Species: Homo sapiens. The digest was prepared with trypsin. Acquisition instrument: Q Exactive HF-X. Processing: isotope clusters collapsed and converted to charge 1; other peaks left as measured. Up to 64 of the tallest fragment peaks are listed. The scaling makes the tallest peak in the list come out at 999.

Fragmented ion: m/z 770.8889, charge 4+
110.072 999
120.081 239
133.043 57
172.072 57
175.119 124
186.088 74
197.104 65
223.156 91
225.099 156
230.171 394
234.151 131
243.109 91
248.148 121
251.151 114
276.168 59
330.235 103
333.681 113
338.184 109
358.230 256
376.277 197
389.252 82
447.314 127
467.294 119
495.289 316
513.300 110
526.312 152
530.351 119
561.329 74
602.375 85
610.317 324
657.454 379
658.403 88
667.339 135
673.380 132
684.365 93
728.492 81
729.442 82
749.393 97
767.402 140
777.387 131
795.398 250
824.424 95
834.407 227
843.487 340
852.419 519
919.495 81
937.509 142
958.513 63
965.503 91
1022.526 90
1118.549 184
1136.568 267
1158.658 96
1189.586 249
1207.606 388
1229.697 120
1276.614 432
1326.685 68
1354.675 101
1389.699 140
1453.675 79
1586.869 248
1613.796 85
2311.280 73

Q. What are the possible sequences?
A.
* [TMT6plex]-GAHN[Deamidated]GQGLGNAFLSHISAC[Carbamidomethyl]DGIFHLTR - 99%

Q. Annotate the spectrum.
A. 110.072 is immonium H, 852.419 is b7, 1276.614 is y11, 230.171 is tag ion, 1207.606 is b11, 843.487 is y7, 610.317 is b4, 495.289 is b3, 1136.568 is b10, 358.230 is b2, 795.398 is b6, 1189.586 is y10, 120.081 is immonium F, 834.407 is b7-H2O, 1118.549 is y9, 225.099 is int(SH), 526.312 is y4, 937.509 is a8, 1389.699 is y12, 767.402 is a6, 667.339 is b5, 673.380 is y5, 777.387 is b6-H2O, 175.119 is y1, 248.148 is b3++, 467.294 is a3, 251.151 is int(HI), 338.184 is int(LSH), 330.235 is a2, 1354.675 is b12, 824.424 is y23+++, 965.503 is b8, 243.109 is int(GQG), 223.156 is int(HI-CO), 1022.526 is b9, 1613.796 is y14, 389.252 is y3, 186.088 is int(GQ), 1326.685 is a12, 197.104 is int(SH-CO), 958.513 is y8, 276.168 is y2, 172.072 is int(GN), 133.043 is immonium C(cam)

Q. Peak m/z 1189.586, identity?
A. The peak at m/z 1189.586 is y10: the last 10 residues (ACDGIFHLTR), charge 1+.

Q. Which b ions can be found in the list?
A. b2, b3, b4, b5, b6, b7, b8, b9, b10, b11 and b12.

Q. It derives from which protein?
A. Obg-like ATPase 1 (OLA1, Q9NTK5), residues 99 to 125.

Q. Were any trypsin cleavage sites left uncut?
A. Missed sites: 0.